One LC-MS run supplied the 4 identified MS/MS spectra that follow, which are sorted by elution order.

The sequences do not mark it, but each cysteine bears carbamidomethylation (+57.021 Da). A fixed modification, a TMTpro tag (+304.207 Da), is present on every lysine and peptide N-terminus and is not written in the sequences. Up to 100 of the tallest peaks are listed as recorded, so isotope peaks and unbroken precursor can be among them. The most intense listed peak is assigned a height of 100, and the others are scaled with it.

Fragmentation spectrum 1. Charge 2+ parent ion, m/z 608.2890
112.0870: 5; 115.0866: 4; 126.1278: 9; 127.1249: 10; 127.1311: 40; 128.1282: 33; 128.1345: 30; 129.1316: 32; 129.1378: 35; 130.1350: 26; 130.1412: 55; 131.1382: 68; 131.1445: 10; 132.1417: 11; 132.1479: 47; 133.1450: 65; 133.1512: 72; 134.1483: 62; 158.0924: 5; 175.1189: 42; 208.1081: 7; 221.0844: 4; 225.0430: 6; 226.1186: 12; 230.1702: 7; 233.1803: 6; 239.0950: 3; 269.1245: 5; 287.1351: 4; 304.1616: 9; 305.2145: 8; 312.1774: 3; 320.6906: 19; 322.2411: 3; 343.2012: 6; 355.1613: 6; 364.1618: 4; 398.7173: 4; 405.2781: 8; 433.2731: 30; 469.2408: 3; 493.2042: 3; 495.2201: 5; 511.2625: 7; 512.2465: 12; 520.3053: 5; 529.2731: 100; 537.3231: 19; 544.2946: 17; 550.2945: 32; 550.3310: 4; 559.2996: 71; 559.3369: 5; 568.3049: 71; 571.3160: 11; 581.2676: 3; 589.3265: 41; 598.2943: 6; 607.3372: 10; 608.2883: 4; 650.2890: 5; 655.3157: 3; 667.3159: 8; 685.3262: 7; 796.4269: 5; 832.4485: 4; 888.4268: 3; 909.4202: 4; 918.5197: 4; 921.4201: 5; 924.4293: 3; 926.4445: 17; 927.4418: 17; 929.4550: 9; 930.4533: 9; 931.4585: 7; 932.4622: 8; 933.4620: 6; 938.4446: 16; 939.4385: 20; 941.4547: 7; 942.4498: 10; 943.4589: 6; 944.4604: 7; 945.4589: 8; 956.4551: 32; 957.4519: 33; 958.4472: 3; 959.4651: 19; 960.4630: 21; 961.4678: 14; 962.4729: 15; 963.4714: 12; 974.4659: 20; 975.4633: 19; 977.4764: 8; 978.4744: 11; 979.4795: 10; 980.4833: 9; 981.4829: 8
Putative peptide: QSS[Phospho]PQER
Conf.: firm
Calculated mass: 1214.5617 Da
Share of listed intensity explained: 58%
Measured neutral mass: 1214.563 Da
Peak annotations: 112.0870 Imm-R-NH3; 126.1278 reporter; 127.1249 reporter; 127.1311 reporter; 128.1282 reporter; 128.1345 reporter; 129.1316 reporter; 129.1378 reporter; 130.1350 reporter; 130.1412 reporter; 131.1382 reporter; 131.1445 reporter; 132.1417 reporter; 132.1479 reporter; 133.1450 reporter; 133.1512 reporter; 134.1483 reporter; 158.0924 y1-NH3; 175.1189 y1; 287.1351 y2-NH3; 304.1616 y2; 305.2145 cleaved tag; 355.1613 PQE internal; 405.2781 a1; 433.2731 b1; 511.2625 y4-H2O; 512.2465 y4-NH3; 520.3053 b2; 529.2731 y4; 559.2996 prec-H3PO4++; 589.3265 b3-H3PO4; 598.2943 y5-H3PO4; 608.2883 prec++; 685.3262 y6-H3PO4

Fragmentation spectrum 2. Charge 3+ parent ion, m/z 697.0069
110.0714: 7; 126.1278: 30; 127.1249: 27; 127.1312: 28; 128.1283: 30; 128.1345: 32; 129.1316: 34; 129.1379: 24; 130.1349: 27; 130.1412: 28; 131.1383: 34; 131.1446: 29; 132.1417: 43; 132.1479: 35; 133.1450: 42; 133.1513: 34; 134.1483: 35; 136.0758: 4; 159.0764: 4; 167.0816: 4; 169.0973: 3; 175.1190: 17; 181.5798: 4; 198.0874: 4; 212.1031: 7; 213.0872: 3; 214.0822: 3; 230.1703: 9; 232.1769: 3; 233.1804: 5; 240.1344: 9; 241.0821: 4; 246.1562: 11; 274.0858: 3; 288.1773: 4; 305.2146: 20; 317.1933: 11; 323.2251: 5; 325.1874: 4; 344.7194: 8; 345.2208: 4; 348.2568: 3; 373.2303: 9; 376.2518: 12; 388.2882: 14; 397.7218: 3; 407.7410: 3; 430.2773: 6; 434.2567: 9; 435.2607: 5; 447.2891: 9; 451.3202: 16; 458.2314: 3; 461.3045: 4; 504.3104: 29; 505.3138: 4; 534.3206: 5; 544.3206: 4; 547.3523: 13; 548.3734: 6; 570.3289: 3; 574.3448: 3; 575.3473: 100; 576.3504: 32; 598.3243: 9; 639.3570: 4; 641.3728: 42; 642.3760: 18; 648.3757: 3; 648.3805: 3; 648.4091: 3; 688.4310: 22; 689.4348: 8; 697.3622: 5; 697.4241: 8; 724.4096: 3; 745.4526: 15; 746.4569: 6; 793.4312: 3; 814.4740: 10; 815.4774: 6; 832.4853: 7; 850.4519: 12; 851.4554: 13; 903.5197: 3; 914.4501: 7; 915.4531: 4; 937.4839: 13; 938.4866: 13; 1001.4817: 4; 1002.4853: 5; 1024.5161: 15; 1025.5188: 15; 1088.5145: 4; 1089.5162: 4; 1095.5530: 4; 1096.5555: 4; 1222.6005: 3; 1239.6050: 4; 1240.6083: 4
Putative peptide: AAGALGSASSGS[Phospho]M[Oxidation]PNLAAR
Conf.: good
Other candidates: AAGALGSASS[Phospho]GSM[Oxidation]PNLAAR - speculative
Calculated mass: 2087.9996 Da
Share of listed intensity explained: 76%
Measured neutral mass: 2087.999 Da
Peak annotations, taking the likeliest candidate: 126.1278 reporter; 127.1249 reporter; 127.1312 reporter; 128.1283 reporter; 128.1345 reporter; 129.1316 reporter; 129.1379 reporter; 130.1349 reporter; 130.1412 reporter; 131.1383 reporter; 131.1446 reporter; 132.1417 reporter; 132.1479 reporter; 133.1450 reporter; 133.1513 reporter; 134.1483 reporter; 159.0764 SA internal; 175.1190 y1; 212.1031 PN internal; 246.1562 y2; 305.2146 cleaved tag; 317.1933 y3; 325.1874 PNL internal; 348.2568 a1; 376.2518 b1; 430.2773 y4; 447.2891 b2; 504.3104 b3; 505.3138 b3 M+1; 544.3206 y5; 547.3523 a4; 575.3473 b4; 576.3504 b4 M+1; 641.3728 y6; 642.3760 y6 M+1; 688.4310 b5; 689.4348 b5 M+1; 724.4096 y7-CH4SO; 745.4526 b6; 746.4569 b6 M+1; 814.4740 b7-H2O; 815.4774 b7-H2O M+1; 832.4853 b7; 903.5197 b8; 914.4501 y9-H3PO4; 915.4531 y9-H3PO4 M+1; 1001.4817 y10-H3PO4; 1088.5145 y11-H3PO4; 1089.5162 y11-H3PO4 M+1

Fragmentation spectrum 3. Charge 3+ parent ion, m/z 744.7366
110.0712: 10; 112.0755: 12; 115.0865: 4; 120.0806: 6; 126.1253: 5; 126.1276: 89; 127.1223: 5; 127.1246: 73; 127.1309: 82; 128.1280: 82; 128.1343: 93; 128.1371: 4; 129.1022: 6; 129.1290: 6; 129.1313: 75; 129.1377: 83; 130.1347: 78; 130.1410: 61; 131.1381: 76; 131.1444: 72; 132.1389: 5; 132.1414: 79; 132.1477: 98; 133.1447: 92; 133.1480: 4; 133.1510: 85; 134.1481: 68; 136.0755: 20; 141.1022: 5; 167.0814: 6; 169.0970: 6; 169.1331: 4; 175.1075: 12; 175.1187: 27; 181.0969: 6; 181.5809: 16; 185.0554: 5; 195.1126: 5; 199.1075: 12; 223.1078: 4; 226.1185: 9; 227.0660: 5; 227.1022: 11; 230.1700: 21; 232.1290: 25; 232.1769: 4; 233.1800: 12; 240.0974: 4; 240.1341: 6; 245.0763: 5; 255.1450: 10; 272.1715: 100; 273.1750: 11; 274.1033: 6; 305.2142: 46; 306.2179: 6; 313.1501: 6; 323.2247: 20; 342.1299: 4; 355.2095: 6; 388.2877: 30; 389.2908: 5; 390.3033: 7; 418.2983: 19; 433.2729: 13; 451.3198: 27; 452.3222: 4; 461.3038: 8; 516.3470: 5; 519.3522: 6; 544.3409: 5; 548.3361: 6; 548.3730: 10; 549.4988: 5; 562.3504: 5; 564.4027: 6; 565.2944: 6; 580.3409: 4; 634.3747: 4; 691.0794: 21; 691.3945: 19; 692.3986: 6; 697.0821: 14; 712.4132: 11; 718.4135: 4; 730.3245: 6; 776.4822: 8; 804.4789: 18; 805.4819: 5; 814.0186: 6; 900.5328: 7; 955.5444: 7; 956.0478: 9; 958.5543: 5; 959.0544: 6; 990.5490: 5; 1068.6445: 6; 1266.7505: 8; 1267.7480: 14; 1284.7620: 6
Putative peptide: ISEGLPTPTKM[Oxidation]T[Phospho]PR
Conf.: good
Other candidates: ISEGLPT[Phospho]PTKM[Oxidation]TPR - speculative
Calculated mass: 2231.1882 Da
Share of listed intensity explained: 75%
Measured neutral mass: 2231.188 Da
Peak annotations, taking the likeliest candidate: 126.1253 reporter; 126.1276 reporter; 127.1223 reporter; 127.1246 reporter; 127.1309 reporter; 128.1280 reporter; 128.1343 reporter; 128.1371 reporter; 129.1290 reporter; 129.1313 reporter; 129.1377 reporter; 130.1347 reporter; 130.1410 reporter; 131.1381 reporter; 131.1444 reporter; 132.1389 reporter; 132.1414 reporter; 132.1477 reporter; 133.1447 reporter; 133.1480 reporter; 133.1510 reporter; 134.1481 reporter; 175.1187 y1; 255.1450 y2-NH3; 272.1715 y2; 273.1750 y2 M+1; 274.1033 SEG internal; 305.2142 cleaved tag; 306.2179 cleaved tag M+1; 355.2095 y3-H3PO4; 390.3033 a1; 418.2983 b1; 634.3747 b3; 691.3945 b4; 692.3986 b4 M+1; 776.4822 a5; 804.4789 b5; 805.4819 b5 M+1

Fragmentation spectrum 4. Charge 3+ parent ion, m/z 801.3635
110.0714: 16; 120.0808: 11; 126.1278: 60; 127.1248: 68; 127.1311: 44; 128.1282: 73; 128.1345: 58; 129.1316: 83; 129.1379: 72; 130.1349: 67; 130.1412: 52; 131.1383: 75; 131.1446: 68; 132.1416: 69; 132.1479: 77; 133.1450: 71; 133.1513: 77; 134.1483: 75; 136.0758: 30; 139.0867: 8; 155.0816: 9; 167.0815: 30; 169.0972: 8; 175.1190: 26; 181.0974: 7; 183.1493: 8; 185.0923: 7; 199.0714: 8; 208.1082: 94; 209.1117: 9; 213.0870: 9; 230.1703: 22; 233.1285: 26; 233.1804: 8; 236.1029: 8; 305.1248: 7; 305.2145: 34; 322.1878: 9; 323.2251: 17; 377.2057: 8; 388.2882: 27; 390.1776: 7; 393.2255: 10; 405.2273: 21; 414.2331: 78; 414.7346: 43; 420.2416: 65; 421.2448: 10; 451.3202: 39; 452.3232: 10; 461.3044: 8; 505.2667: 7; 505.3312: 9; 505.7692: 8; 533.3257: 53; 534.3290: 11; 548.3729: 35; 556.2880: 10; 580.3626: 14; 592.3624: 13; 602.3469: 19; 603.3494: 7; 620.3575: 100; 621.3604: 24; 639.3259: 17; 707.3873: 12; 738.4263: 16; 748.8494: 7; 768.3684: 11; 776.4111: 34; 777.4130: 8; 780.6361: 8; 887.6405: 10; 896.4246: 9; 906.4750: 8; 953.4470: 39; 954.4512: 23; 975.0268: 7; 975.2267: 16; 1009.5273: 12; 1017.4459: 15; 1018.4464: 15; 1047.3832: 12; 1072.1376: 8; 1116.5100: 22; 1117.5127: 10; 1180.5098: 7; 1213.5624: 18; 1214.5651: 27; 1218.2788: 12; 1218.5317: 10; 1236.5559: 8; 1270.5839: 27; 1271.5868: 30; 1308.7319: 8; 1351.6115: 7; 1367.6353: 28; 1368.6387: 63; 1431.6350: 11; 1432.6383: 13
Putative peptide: DLSSS[Phospho]PPGPYGQEM[Oxidation]YAFR
Conf.: firm
Calculated mass: 2401.0622 Da
Share of listed intensity explained: 70%
Measured neutral mass: 2401.069 Da
Peak annotations: 120.0808 Imm-F; 126.1278 reporter; 127.1248 reporter; 127.1311 reporter; 128.1282 reporter; 128.1345 reporter; 129.1316 reporter; 129.1379 reporter; 130.1349 reporter; 130.1412 reporter; 131.1383 reporter; 131.1446 reporter; 132.1416 reporter; 132.1479 reporter; 133.1450 reporter; 133.1513 reporter; 134.1483 reporter; 136.0758 Imm-Y; 175.1190 y1; 305.2145 cleaved tag; 322.1878 y2; 393.2255 y3; 420.2416 b1; 421.2448 b1 M+1; 505.3312 a2; 533.3257 b2; 534.3290 b2 M+1; 556.2880 y4; 592.3624 a3; 602.3469 b3-H2O; 603.3494 b3-H2O M+1; 620.3575 b3; 621.3604 b3 M+1; 639.3259 y5-CH4SO; 707.3873 b4; 768.3684 y6-CH4SO; 776.4111 b5-H3PO4; 777.4130 b5-H3PO4 M+1; 896.4246 y7-CH4SO; 953.4470 y8-CH4SO; 954.4512 y8-CH4SO M+1; 1017.4459 y8; 1018.4464 y8 M+1; 1116.5100 y9-CH4SO; 1117.5127 y9-CH4SO M+1; 1180.5098 y9; 1213.5624 y10-CH4SO; 1214.5651 y10-CH4SO M+1; 1270.5839 y11-CH4SO; 1271.5868 y11-CH4SO M+1; 1367.6353 y12-CH4SO; 1431.6350 y12; 1432.6383 y12 M+1

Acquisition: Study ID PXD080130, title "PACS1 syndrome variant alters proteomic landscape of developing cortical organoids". Sample organism: Homo sapiens. Sample conditions: material: cortical organoids. Enzyme used for proteolysis: trypsin. The spectra come from Orbitrap Fusion Lumos, and fragmentation was by HCD.